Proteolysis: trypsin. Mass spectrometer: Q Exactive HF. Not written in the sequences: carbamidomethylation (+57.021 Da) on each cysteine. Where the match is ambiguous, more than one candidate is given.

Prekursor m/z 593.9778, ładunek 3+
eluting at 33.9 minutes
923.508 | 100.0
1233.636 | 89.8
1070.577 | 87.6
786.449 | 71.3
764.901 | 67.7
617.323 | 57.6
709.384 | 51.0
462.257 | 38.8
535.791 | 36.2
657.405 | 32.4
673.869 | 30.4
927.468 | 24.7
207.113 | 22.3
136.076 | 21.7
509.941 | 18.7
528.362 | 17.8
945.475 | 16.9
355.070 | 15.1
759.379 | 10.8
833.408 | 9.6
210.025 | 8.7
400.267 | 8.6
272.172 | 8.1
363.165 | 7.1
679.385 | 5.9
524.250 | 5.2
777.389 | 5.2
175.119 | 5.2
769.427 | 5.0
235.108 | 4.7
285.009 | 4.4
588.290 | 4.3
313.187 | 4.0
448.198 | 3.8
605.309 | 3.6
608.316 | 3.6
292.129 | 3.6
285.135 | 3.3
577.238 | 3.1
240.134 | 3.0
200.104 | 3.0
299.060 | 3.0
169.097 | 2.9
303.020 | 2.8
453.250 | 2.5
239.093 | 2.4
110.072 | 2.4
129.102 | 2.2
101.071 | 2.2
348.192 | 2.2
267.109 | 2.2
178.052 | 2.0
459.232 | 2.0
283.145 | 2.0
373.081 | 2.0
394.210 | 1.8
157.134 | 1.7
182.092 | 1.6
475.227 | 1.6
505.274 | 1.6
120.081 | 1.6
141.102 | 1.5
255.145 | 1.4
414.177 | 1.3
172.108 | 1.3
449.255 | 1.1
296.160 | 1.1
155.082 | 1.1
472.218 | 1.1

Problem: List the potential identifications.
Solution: AYQAIYFHEEKKPR, probability 99%

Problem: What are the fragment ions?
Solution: 923.508 is y7; 1233.636 is y9; 1070.577 is y8; 786.449 is y6; 764.901 is y12-NH3^2; 617.323 is y9^2; 709.384 is y11^2; 462.257 is y7^2; 535.791 is y8^2; 657.405 is y5; 673.869 is y10^2; 207.113 is a2; 136.076 is immonium Y; 528.362 is y4; 400.267 is y3; 272.172 is y2; 363.165 is b3; 524.250 is HEEK internal; 175.119 is y1; 769.427 is y6-NH3; 235.108 is b2; 313.187 is QAI internal; 448.198 is YFH internal; 608.316 is y9-H2O^2; 292.129 is YQ internal; 285.135 is FH internal; 577.238 is YFHE internal; 200.104 is QA internal; 453.250 is y7-H2O^2; 110.072 is immonium H; 101.071 is immonium Q; 348.192 is AIY internal; 267.109 is HE internal; 120.081 is immonium F; 255.145 is y2-NH3; 414.177 is FHE internal; 172.108 is QA-CO internal

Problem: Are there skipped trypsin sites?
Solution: 1 found, after K11.

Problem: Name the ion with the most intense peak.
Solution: The signal at m/z 923.508 corresponds to y7, namely the last 7 residues (HEEKKPR), charge 1+.

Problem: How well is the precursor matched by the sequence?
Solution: The theoretical value, m/z 593.9774, yields a relative error of +0.7 ppm.